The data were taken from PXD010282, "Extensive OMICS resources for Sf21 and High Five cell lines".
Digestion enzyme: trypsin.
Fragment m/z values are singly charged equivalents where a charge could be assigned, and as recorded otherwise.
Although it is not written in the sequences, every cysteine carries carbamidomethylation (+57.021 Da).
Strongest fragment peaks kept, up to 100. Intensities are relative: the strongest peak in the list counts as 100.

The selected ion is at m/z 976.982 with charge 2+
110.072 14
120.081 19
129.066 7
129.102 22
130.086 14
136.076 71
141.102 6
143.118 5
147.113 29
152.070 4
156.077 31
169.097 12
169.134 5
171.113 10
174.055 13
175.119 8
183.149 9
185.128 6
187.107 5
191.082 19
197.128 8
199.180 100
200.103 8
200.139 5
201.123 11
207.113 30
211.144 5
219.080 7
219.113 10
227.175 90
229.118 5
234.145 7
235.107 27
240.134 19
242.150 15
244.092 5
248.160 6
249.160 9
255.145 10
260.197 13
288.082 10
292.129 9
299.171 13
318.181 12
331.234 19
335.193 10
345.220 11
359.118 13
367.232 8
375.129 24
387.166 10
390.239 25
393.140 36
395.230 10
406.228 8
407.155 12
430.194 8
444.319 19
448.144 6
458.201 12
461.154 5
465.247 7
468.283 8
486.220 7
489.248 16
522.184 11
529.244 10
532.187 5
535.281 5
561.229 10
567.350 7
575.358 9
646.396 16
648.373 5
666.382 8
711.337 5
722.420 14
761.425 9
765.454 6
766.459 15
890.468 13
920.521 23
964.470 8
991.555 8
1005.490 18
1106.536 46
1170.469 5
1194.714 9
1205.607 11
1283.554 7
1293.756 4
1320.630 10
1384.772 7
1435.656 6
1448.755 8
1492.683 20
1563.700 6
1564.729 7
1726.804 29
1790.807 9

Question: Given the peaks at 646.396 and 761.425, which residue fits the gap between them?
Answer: That is a gap of 115.029, so it matches aspartate (D) (residue mass 115.027).

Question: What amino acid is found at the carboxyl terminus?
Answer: K (lysine).

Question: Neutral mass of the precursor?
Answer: Neutral mass = 2 × (m/z − 1.00728) = 1951.949 Da.

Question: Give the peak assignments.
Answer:
ion	m/z
y1	147.113
y2	260.197
y3	331.234
y4	444.319
y5	575.358
y6	646.396
y7	761.425
y8	890.468
y9	1005.490
y10	1106.536
y11	1205.607
y12	1320.630
y13	1435.656
y14	1492.683
y15	1563.700
y16	1726.804
b2	227.175
b3	390.239
y1-H2O	129.102
y1-NH3	130.086
a2	199.180
int. AG	129.066
int. LA	185.128
int. VT	201.123
int. YA-CO	207.113
int. YA	235.107
int. AGD	244.092
int. GDD	288.082
int. YAG	292.129
int. AGDD	359.118
int. YAGD	407.155
int. TDED	461.154
imm(Y)	136.076

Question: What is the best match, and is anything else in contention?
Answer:
* IIYAGDDVTDEDAMLALK | firm, 99%

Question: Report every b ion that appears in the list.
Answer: b2 and b3.